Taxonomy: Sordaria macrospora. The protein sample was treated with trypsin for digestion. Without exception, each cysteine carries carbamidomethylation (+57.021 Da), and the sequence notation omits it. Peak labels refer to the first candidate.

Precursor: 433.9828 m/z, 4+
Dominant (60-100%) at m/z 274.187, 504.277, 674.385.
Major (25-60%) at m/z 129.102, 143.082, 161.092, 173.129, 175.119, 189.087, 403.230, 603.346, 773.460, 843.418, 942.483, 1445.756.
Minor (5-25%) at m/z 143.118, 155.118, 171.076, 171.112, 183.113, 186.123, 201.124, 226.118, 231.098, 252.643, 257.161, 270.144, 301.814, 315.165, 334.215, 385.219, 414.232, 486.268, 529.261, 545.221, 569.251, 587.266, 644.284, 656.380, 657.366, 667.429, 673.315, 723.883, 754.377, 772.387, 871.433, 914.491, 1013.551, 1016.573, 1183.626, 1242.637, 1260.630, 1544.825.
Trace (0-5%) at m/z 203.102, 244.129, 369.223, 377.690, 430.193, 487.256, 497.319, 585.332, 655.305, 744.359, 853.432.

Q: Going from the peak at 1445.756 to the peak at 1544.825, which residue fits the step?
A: The observed gap, 99.069, agrees with the residue mass of valine (V), 99.068.

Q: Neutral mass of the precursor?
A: 1731.902 Da [(m/z − 1.00728) × 4].

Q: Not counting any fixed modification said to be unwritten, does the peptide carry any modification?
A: No, none to report.

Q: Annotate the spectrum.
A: 175.119 = y1 +R, 274.187 = y2 +V, 403.230 = y3 +E, 504.277 = y4 +T, 252.643 = y4++, 603.346 = y5 +V, 674.385 = y6 +A, 1016.573 = y9 +DKV, 1445.756 = y13, 1544.825 = y14 +V, 189.087 = b2 +ST, 257.161 = y2-NH3, 385.219 = y3-H2O, 486.268 = y4-H2O, 244.129 = y4-NH3++, 585.332 = y5-H2O, 1242.637 = y11-H2O, 171.076 = b2-H2O, 270.144 = b3-H2O, 161.092 = a2, 143.118 = internal VA-CO, 171.112 = internal VA, 173.129 = internal TV-CO, 183.113 = internal TV-H2O, 186.123 = internal GK, 201.124 = internal TV, 203.102 = internal TE-CO, 231.098 = internal TE, 315.165 = internal GKE, 414.232 = internal VGKE, 430.193 = internal GKED

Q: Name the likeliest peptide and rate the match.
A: {"STVGKEDDKVAVTEVR": "99%"}

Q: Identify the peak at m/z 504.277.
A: The ion y4 accounts for m/z 504.277: the last 4 residues (TEVR), charge 1+.